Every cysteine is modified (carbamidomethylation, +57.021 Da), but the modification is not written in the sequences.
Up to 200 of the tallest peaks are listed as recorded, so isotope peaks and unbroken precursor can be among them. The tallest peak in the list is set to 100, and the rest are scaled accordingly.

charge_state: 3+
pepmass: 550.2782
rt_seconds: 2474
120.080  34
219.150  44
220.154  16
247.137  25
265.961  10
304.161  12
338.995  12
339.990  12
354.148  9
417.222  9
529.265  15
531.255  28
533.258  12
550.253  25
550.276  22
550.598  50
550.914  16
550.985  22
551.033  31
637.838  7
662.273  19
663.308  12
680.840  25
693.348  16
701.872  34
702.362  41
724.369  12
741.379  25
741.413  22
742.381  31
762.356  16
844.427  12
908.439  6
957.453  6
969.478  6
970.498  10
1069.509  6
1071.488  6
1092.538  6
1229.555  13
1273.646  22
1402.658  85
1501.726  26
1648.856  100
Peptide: FVEFNRDPLNQNR (98%)
Chemical formula: C72H109N23O22; Theoretical neutral mass: 1647.8118 Da; Error: +0.6 ppm; Explained intensity: 41%; Measured neutral mass: 1647.813 Da; Stretches of unproven order: F4-D7, P8-L9, N12-R13
Matched peaks:
ion	m/z
immonium F	120.080
a2	219.150
a2 M+1	220.154
y3	417.222
y4	531.255
parent 3+	550.276
b11 2+	680.840
y11-NH3 2+	693.348
y6-NH3	724.369
y6	741.413
y12-H2O 2+	742.381
b7	908.439
y10	1273.646
y11	1402.658
y12	1501.726

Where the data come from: Protease for the digest: trypsin.